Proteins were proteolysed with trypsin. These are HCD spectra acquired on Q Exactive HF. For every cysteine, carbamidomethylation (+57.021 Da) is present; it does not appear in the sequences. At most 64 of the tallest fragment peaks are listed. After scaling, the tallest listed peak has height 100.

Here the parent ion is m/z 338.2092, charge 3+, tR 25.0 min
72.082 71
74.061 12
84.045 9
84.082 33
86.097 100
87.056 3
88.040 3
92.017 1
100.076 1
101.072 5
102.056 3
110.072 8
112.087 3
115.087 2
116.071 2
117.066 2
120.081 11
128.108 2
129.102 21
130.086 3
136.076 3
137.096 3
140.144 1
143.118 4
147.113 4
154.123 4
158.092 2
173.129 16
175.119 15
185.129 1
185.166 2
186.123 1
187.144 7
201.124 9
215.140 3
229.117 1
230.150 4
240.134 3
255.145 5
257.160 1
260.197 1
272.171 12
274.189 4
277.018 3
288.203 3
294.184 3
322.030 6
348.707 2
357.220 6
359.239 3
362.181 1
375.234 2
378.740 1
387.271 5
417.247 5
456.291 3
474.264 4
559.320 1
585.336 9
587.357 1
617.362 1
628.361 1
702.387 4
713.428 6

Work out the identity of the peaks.
175.12 is y1; 272.17 is y2; 456.29 is y4; 585.34 is y5; 713.43 is y6; 357.22 is y6++; 201.12 is b2; 628.36 is b6; 158.09 is y1-NH3; 255.15 is y2-NH3; 348.71 is y6-NH3++; 173.13 is a2; 185.13 is AI internal; 72.08 is V immonium; 74.06 is T immonium; 84.05 is E-H2O immonium; 84.08 is K-NH3 immonium; 86.10 is L/I immonium; 102.06 is E immonium; 112.09 is R-NH3 immonium

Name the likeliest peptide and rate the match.
VTVKEAIPR
Estimated confidence: 0.99

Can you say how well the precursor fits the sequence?
Theoretical m/z = 338.2098, thus error = -1.9 ppm.